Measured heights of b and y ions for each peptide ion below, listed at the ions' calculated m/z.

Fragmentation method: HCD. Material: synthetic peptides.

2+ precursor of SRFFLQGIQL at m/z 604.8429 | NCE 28
<peaks>
132.102 [0.07] [y_1]
244.140 [0.05] [b_2]
260.160 [0.33] [y_2]
326.184 [0.01] [b_5(2+)]
373.245 [0.01] [y_3]
390.214 [0.03] [b_6(2+)]
391.209 [0.02] [b_3]
418.724 [0.19] [b_7(2+)]
430.266 [0.02] [y_4]
475.266 [0.07] [b_8(2+)]
538.277 [0.09] [b_4]
539.296 [0.03] [b_9(2+)]
558.325 [0.03] [y_5]
651.361 [0.21] [b_5]
671.409 [0.01] [y_6]
779.420 [0.44] [b_6]
836.441 [0.81] [b_7]
949.525 [1.00] [b_8]
1077.584 [0.14] [b_9]
</peaks>

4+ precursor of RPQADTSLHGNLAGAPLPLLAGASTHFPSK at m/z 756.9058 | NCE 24
<peaks>
147.113 [0.08] [y_1]
331.198 [0.30] [y_3]
466.235 [0.07] [y_9(2+)]
478.266 [0.11] [y_4]
497.255 [0.06] [b_15(3+)]
501.754 [0.07] [y_10(2+)]
503.757 [0.15] [b_9(2+)]
529.606 [0.14] [b_16(3+)]
532.268 [0.06] [b_10(2+)]
558.296 [0.10] [y_11(2+)]
567.301 [0.09] [b_17(3+)]
568.284 [0.03] [b_5]
589.289 [0.16] [b_11(2+)]
599.652 [0.17] [b_18(3+)]
615.325 [0.07] [y_5]
637.346 [0.16] [b_19(3+)]
645.831 [0.28] [b_12(2+)]
663.364 [0.29] [y_13(2+)]
675.041 [0.19] [b_20(3+)]
681.350 [0.28] [b_13(2+)]
698.720 [0.04] [b_21(3+)]
709.860 [0.12] [b_14(2+)]
716.373 [0.07] [y_6]
717.727 [0.07] [b_22(3+)]
745.379 [0.65] [b_15(2+)]
768.433 [0.10] [y_15(2+)]
793.905 [0.06] [b_16(2+)]
803.405 [0.11] [y_7]
832.462 [0.10] [y_17(2+)]
850.447 [1.00] [b_17(2+)]
867.981 [0.08] [y_18(2+)]
869.448 [0.13] [b_8]
898.809 [0.10] [b_27(3+)]
924.487 [0.06] [y_28(3+)]
931.463 [0.36] [y_9]
955.516 [0.26] [b_19(2+)]
1002.500 [0.31] [y_10]
1115.584 [0.08] [y_11]
</peaks>

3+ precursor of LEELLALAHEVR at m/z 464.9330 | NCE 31
<peaks>
175.119 [0.11] [y_1]
243.134 [1.00] [b_2]
270.648 [0.15] [y_4(2+)]
274.187 [0.28] [y_2]
306.167 [0.14] [y_5(2+)]
362.709 [0.25] [y_6(2+)]
372.177 [0.33] [b_3]
398.227 [0.46] [y_7(2+)]
403.230 [0.16] [y_3]
454.769 [0.52] [y_8(2+)]
485.261 [0.06] [b_4]
511.311 [0.24] [y_9(2+)]
540.289 [0.47] [y_4]
575.833 [0.37] [y_10(2+)]
598.345 [0.01] [b_5]
611.326 [0.78] [y_5]
640.354 [0.21] [y_11(2+)]
669.382 [0.02] [b_6]
724.410 [0.53] [y_6]
795.447 [0.72] [y_7]
908.531 [0.31] [y_8]
1021.615 [0.05] [y_9]
</peaks>

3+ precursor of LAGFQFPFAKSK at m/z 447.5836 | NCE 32
<peaks>
147.113 [0.06] [y_1]
185.128 [0.25] [b_2]
234.145 [0.19] [y_2]
242.150 [0.11] [b_3]
290.676 [0.01] [y_5(2+)]
339.203 [0.24] [y_6(2+)]
362.240 [0.18] [y_3]
389.218 [0.06] [b_4]
412.737 [0.02] [y_7(2+)]
433.277 [0.23] [y_4]
476.766 [0.02] [y_8(2+)]
517.277 [0.07] [b_5]
550.300 [0.05] [y_9(2+)]
578.811 [0.07] [y_10(2+)]
580.345 [0.21] [y_5]
614.330 [0.07] [y_11(2+)]
664.345 [0.01] [b_6]
677.398 [1.00] [y_6]
761.398 [0.01] [b_7]
824.466 [0.31] [y_7]
952.525 [0.05] [y_8]
1099.594 [0.01] [y_9]
1156.615 [0.01] [y_10]
</peaks>

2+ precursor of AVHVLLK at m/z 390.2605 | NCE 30
<peaks>
147.113 [0.47] [y_1]
171.113 [0.13] [b_2]
260.197 [0.18] [y_2]
305.208 [1.00] [y_5(2+)]
308.172 [0.30] [b_3]
354.742 [0.18] [y_6(2+)]
373.281 [0.21] [y_3]
407.240 [0.27] [b_4]
472.349 [0.27] [y_4]
520.324 [0.23] [b_5]
609.408 [0.43] [y_5]
633.408 [0.03] [b_6]
708.477 [0.03] [y_6]
</peaks>

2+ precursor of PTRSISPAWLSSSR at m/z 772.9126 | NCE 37
<peaks>
175.119 [0.81] [y_1]
199.108 [0.19] [b_2]
262.151 [0.08] [y_2]
349.183 [0.08] [y_3]
355.209 [0.30] [b_3]
436.215 [0.20] [y_4]
442.241 [0.06] [b_4]
498.767 [0.20] [b_9(2+)]
549.299 [0.20] [y_5]
555.309 [0.20] [b_10(2+)]
555.325 [0.20] [b_5]
642.341 [0.11] [b_12(2+)]
642.357 [0.11] [b_6]
673.862 [0.24] [y_12(2+)]
724.386 [0.08] [y_13(2+)]
735.378 [0.11] [y_6]
810.447 [0.67] [b_8]
903.468 [1.00] [y_8]
990.500 [0.91] [y_9]
996.526 [0.43] [b_9]
1103.584 [0.41] [y_10]
1109.610 [0.11] [b_10]
1190.616 [0.88] [y_11]
1196.642 [0.09] [b_11]
</peaks>

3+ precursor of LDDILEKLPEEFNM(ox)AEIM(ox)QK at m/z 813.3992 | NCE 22
<peaks>
147.113 [0.26] [y_1]
229.118 [0.46] [b_2]
275.171 [0.22] [y_2]
344.145 [1.00] [b_3]
422.207 [0.66] [y_3]
441.707 [0.17] [y_7(2+)]
457.229 [0.72] [b_4]
498.728 [0.47] [y_8(2+)]
535.291 [0.43] [y_4]
570.313 [0.32] [b_5]
572.262 [0.30] [y_9(2+)]
636.784 [0.08] [y_10(2+)]
648.340 [0.21] [b_11(2+)]
664.333 [0.50] [y_5]
699.356 [0.25] [b_6]
721.874 [0.16] [b_12(2+)]
735.371 [0.85] [y_6]
749.831 [0.94] [y_12(2+)]
778.896 [0.21] [b_13(2+)]
806.373 [0.26] [y_13(2+)]
827.451 [0.21] [b_7]
852.413 [0.52] [b_14(2+)]
870.421 [0.41] [y_14(2+)]
882.406 [0.33] [y_7]
887.932 [0.14] [b_15(2+)]
934.942 [0.83] [y_15(2+)]
940.535 [0.71] [b_8]
952.453 [0.19] [b_16(2+)]
991.484 [0.95] [y_16(2+)]
996.449 [0.45] [y_8]
1008.995 [0.10] [b_17(2+)]
1048.026 [0.13] [y_17(2+)]
1082.513 [0.08] [b_18(2+)]
1105.540 [0.43] [y_18(2+)]
1146.542 [0.08] [b_19(2+)]
1163.053 [0.11] [y_19(2+)]
1166.630 [0.13] [b_10]
1295.673 [0.18] [b_11]
1442.741 [0.16] [b_12]
</peaks>

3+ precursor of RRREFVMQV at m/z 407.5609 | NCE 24
<peaks>
118.086 [0.66] [y_1]
235.159 [0.09] [b_3(2+)]
246.145 [0.04] [y_2]
313.210 [0.11] [b_2]
422.749 [0.09] [b_6(2+)]
488.269 [0.71] [b_7(2+)]
552.298 [1.00] [b_8(2+)]
</peaks>

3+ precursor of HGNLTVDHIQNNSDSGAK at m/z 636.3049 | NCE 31
<peaks>
147.113 [0.21] [y_1]
195.088 [0.39] [b_2]
218.150 [0.08] [y_2]
275.171 [0.08] [y_3]
309.131 [0.09] [b_3]
362.203 [0.58] [y_4]
369.182 [0.01] [b_7(2+)]
422.215 [0.11] [b_4]
437.712 [1.00] [b_8(2+)]
460.707 [0.02] [y_9(2+)]
477.230 [0.05] [y_5]
494.254 [0.23] [b_9(2+)]
517.249 [0.02] [y_10(2+)]
523.262 [0.05] [b_5]
558.283 [0.23] [b_10(2+)]
564.262 [0.07] [y_6]
585.779 [0.27] [y_11(2+)]
615.305 [0.10] [b_11(2+)]
622.331 [0.08] [b_6]
643.292 [0.10] [y_12(2+)]
672.326 [0.09] [b_12(2+)]
678.305 [0.12] [y_7]
692.826 [0.05] [y_13(2+)]
715.842 [0.04] [b_13(2+)]
737.358 [0.73] [b_7]
743.350 [0.16] [y_14(2+)]
773.356 [0.34] [b_14(2+)]
792.348 [0.38] [y_8]
799.892 [0.13] [y_15(2+)]
816.872 [0.05] [b_15(2+)]
845.382 [0.12] [b_16(2+)]
856.914 [0.30] [y_16(2+)]
874.417 [0.25] [b_8]
880.901 [0.07] [b_17(2+)]
885.424 [0.66] [y_17(2+)]
920.407 [0.56] [y_9]
987.501 [0.08] [b_9]
1033.491 [0.29] [y_10]
1115.559 [0.02] [b_10]
1170.550 [0.06] [y_11]
1285.577 [0.06] [y_12]
</peaks>

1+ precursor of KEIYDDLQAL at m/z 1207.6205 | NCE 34
<peaks>
132.102 [0.05] [y_1]
258.145 [0.26] [b_2]
331.198 [0.06] [y_3]
371.229 [0.53] [b_3]
534.292 [0.33] [b_4]
649.319 [0.77] [b_5]
764.346 [1.00] [b_6]
877.430 [0.53] [b_7]
1005.489 [0.41] [b_8]
1076.526 [0.24] [b_9]
</peaks>

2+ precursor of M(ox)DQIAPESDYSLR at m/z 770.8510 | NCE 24
<peaks>
175.119 [0.02] [y_1]
263.070 [0.12] [b_2]
288.203 [0.01] [y_2]
375.235 [0.03] [y_3]
391.128 [0.48] [b_3]
483.730 [0.04] [y_8(2+)]
504.212 [0.40] [b_4]
519.249 [0.01] [y_9(2+)]
538.298 [0.05] [y_4]
575.249 [0.37] [b_5]
575.791 [0.01] [y_10(2+)]
639.820 [0.02] [y_11(2+)]
653.325 [0.02] [y_5]
672.302 [0.01] [b_6]
740.357 [0.04] [y_6]
801.345 [0.01] [b_7]
869.400 [0.02] [y_7]
888.377 [0.01] [b_8]
966.453 [1.00] [y_8]
1003.404 [0.01] [b_9]
1037.490 [0.59] [y_9]
1150.574 [0.15] [y_10]
1166.467 [0.01] [b_10]
1253.499 [0.01] [b_11]
1278.632 [0.02] [y_11]
1366.583 [0.01] [b_12]
1393.659 [0.01] [y_12]
</peaks>

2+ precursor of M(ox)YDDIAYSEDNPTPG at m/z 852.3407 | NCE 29
<peaks>
173.092 [1.00] [y_2]
311.106 [0.11] [b_2]
371.193 [0.09] [y_4]
426.133 [0.06] [b_3]
541.160 [0.17] [b_4]
654.244 [0.09] [b_5]
725.281 [0.16] [b_6]
888.344 [0.06] [b_7]
1333.489 [0.09] [b_11]
</peaks>

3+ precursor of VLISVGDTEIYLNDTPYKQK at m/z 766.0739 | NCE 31
<peaks>
147.113 [0.07] [y_1]
213.160 [1.00] [b_2]
275.171 [0.10] [y_2]
326.244 [0.09] [b_3]
332.195 [0.01] [y_5(2+)]
403.266 [0.09] [y_3]
413.276 [0.07] [b_4]
512.344 [0.02] [b_5]
553.796 [0.01] [y_9(2+)]
566.330 [0.02] [y_4]
635.327 [0.07] [y_10(2+)]
663.382 [0.36] [y_5]
691.869 [0.05] [y_11(2+)]
756.391 [0.03] [y_12(2+)]
764.430 [0.20] [y_6]
806.914 [0.12] [y_13(2+)]
864.428 [0.06] [y_14(2+)]
879.457 [0.09] [y_7]
892.939 [0.39] [y_15(2+)]
914.483 [0.02] [b_9]
942.473 [0.19] [y_16(2+)]
985.989 [0.46] [y_17(2+)]
993.500 [0.26] [y_8]
1042.531 [0.23] [y_18(2+)]
1106.584 [0.23] [y_9]
1269.647 [0.38] [y_10]
1382.731 [0.13] [y_11]
1612.822 [0.03] [y_13]
1784.870 [0.02] [y_15]
</peaks>